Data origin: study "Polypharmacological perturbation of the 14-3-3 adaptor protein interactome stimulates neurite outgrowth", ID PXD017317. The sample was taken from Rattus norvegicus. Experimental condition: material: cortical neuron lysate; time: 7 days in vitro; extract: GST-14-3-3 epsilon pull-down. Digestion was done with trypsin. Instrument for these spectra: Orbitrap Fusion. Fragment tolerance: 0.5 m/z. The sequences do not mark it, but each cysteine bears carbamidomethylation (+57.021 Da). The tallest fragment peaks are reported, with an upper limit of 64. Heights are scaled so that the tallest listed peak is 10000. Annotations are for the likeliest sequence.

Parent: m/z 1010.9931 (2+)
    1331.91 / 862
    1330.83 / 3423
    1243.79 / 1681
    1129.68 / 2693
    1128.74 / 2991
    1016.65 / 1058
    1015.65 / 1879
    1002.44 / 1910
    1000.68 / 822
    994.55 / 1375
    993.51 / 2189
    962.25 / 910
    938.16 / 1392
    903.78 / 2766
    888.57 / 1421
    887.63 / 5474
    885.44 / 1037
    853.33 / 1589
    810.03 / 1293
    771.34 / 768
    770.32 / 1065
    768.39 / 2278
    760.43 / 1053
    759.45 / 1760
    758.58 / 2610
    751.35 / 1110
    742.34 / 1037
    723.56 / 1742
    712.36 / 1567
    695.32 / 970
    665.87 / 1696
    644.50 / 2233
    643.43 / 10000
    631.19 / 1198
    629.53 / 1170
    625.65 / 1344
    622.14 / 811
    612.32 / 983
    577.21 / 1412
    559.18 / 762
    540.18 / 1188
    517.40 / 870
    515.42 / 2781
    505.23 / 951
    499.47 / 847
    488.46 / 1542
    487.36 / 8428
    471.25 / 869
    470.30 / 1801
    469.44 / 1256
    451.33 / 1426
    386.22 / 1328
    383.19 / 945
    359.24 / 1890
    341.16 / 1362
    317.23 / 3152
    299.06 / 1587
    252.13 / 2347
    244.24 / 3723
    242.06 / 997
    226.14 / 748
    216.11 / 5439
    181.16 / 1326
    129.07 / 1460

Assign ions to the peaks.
{"487.36": "y4", "643.43": "y6 +GV", "758.58": "y7 +D", "887.63": "y8 +E", "1015.65": "y9 +K", "1128.74": "y10 +L", "1243.79": "y11 +D", "1330.83": "y12 +S", "665.87": "y12(2+)", "723.56": "y13(2+) +D", "903.78": "y17(2+)", "216.11": "b2 +SQ", "317.23": "b3 +T", "505.23": "b5 +ST", "938.16": "b18(2+)", "386.22": "b4-18", "559.18": "b6-17", "488.46": "y4 13C", "644.50": "y6 13C", "888.57": "y8 13C", "1016.65": "y9 13C", "1129.68": "y10 13C", "1331.91": "y12 13C"}

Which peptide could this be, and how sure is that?
- SQTSTADSDLKEDGVPSRK (very strong)

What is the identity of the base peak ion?
Peak at m/z 643.43, assigned y6: the last 6 residues (GVPSRK), charge 1+.